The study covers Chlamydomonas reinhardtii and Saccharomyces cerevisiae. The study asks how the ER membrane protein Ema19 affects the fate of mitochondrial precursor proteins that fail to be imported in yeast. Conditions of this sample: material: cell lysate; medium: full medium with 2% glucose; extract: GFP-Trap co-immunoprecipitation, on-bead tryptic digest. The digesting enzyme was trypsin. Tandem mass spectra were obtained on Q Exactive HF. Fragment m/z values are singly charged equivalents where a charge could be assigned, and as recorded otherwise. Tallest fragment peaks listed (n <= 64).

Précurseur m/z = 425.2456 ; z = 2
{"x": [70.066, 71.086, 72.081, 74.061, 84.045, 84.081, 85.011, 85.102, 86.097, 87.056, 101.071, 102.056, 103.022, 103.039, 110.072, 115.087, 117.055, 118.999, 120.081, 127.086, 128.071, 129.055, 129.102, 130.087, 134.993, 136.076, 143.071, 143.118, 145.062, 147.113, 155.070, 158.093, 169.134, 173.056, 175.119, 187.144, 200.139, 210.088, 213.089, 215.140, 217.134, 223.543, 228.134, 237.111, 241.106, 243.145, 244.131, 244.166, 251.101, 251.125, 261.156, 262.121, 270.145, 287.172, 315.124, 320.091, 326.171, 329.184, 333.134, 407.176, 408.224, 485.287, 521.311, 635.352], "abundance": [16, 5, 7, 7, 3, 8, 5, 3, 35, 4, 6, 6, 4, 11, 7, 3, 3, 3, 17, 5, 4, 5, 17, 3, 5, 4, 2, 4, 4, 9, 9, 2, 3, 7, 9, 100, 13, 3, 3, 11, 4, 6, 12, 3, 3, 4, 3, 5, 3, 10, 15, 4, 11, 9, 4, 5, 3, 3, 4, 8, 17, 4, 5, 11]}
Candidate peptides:
  TLNIFNK (very high, 98%)
PTMs: none | Chemical formula: C39H64N10O11 | Backbone bonds with an ion: 5 of 6 | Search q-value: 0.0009 | Species: Saccharomyces cerevisiae | Measured neutral mass: 848.477 Da
Peak annotations: y1+ (147.113), y2+ (261.156), y3+ (408.224), y4+ (521.311), y5+ (635.352), b2+ (215.140), b3+ (329.184), y1-H2O+ (129.102), y1-NH3+ (130.087), y2-H2O+ (243.145), y2-NH3+ (244.131), a1+ (74.061), a2+ (187.144), LN-CO internal (200.139), LN internal (228.134), FN internal (262.121), imm(K-NH3) (84.081), imm(L/I) (86.097), imm(N) (87.056), imm(F) (120.081)